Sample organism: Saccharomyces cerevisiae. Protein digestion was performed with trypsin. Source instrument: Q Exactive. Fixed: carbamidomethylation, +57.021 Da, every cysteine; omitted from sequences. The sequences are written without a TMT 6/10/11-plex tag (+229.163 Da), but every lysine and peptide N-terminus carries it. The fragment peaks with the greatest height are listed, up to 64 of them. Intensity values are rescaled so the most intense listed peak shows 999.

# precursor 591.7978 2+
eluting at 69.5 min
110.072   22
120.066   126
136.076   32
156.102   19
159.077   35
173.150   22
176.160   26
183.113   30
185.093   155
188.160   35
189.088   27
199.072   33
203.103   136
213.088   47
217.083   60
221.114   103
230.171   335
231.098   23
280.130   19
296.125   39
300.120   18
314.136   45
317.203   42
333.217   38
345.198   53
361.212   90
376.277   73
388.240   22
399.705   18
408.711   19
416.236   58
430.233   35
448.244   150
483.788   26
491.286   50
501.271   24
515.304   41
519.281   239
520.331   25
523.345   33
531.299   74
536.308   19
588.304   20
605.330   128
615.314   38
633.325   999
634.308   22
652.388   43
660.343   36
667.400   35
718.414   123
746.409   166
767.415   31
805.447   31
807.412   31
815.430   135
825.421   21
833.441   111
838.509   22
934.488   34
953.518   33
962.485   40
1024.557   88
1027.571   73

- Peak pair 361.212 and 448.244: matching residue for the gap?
  A gap of 87.032 fits serine (S), residue mass 87.032.

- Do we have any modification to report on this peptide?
  No.

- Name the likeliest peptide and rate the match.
  MSANISETT
Estimated confidence: very high, 99%
Other candidates: none close

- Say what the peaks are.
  [(633.325, "b4"), (230.171, "cleaved tag"), (519.281, "b3"), (746.409, "b5"), (448.244, "b2"), (203.103, "y2-H2O"), (815.430, "b6-H2O"), (605.330, "a4"), (120.066, "y1"), (718.414, "a5"), (833.441, "b6"), (221.114, "y2"), (361.212, "b1"), (217.083, "int. SE"), (491.286, "a3"), (213.088, "int. ET-H2O"), (962.485, "b7"), (333.217, "a1"), (615.314, "b4-H2O"), (159.077, "int. SA"), (430.233, "b2-H2O"), (934.488, "a7"), (199.072, "int. SE-H2O"), (805.447, "a6"), (189.088, "int. SE-CO"), (501.271, "b3-H2O"), (231.098, "int. ET")]

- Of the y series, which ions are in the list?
  y1 and y2.

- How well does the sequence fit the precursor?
  The expected m/z is 591.7973, making the error +0.8 ppm.